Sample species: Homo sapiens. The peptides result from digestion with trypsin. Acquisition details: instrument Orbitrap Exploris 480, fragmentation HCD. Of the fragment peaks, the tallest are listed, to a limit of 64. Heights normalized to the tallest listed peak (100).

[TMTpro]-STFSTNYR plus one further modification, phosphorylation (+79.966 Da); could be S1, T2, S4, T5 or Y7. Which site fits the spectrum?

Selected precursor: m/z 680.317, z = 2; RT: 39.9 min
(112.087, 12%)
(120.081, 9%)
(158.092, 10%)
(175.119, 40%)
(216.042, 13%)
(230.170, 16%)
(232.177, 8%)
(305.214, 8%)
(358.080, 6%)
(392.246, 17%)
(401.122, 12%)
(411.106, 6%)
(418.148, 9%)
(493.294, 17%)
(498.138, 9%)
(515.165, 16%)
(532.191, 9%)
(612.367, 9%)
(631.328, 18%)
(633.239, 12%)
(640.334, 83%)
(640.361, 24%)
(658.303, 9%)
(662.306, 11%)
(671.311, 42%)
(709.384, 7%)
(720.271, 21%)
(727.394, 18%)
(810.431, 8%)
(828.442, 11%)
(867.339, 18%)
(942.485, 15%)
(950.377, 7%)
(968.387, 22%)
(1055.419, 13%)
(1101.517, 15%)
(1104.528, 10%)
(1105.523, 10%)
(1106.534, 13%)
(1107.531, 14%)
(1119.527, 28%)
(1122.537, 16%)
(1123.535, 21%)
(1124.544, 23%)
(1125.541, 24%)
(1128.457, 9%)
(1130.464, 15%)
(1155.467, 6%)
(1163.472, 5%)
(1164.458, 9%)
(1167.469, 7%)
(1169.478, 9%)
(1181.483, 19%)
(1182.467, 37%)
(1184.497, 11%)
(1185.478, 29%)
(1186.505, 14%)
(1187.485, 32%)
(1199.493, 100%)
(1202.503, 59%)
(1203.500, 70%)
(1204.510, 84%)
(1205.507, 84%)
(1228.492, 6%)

A modification at Y7 accounts for y2 at 418.148, b5 at 828.442 and b6 at 942.485, whereas one at T5 does not. When tested against y4 at 633.239, b4 at 727.394 and b6 at 942.485, the placement at Y7 holds and the placement at S4 does not. A fit to b3 at 640.361, y5 at 720.271 and y6 at 867.339 is obtained with Y7 and not with T2. The modification is assigned to Y7: [TMTpro]-STFSTNY[Phospho]R.

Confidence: confident
Marked peaks:
immonium R-NH3: 112.09
immonium F: 120.08
y1-NH3: 158.09
y1: 175.12
immonium Y(ph): 216.04
tag ion: 305.21
b1: 392.25
y2-NH3: 401.12
y2: 418.15
b2: 493.29
y3-NH3: 515.17
y3: 532.19
a3: 612.37
prec-H3PO4²⁺: 631.33
y4: 633.24
b3: 640.36
prec-H2O²⁺: 671.31
b4-H2O: 709.38
y5: 720.27
b4: 727.39
b5-H2O: 810.43
b5: 828.44
y6: 867.34
b6: 942.49
y7-H2O: 950.38
y7: 968.39